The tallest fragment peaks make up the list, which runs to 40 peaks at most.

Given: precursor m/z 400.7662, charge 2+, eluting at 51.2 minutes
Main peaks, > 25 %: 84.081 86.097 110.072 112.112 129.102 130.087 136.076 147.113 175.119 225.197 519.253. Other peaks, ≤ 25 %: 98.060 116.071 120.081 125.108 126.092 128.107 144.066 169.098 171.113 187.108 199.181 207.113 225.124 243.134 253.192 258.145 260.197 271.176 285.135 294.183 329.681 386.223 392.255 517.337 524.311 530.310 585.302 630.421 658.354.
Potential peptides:
1. (+42.01)-KIGVTIK 0.80
2. GLGILSLK 0.10
The fragments do not clearly separate these candidates.
Peak labels, assuming the first:
- 84.081: immonium K-NH3
- 86.097: immonium L/I
- 129.102: y1-H2O
- 130.087: y1-NH3
- 147.113: y1
- 171.113: b1
- 258.145: GVT internal
- 260.197: y2
- 392.255: precursor-NH3++
- 517.337: y5
- 524.311: b5-NH3
- 630.421: y6

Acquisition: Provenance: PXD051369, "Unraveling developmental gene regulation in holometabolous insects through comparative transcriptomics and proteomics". The sample under study is from Bombyx mori. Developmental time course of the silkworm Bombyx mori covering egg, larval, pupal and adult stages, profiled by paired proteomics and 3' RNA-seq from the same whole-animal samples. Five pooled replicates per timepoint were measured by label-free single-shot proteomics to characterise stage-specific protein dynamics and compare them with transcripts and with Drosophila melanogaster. Experimental condition: material: whole animal; time: pupa, day 3 post-pupation; stage: pupa. The digesting enzyme was trypsin. Recorded with HCD fragmentation (instrument: Orbitrap Exploris 480).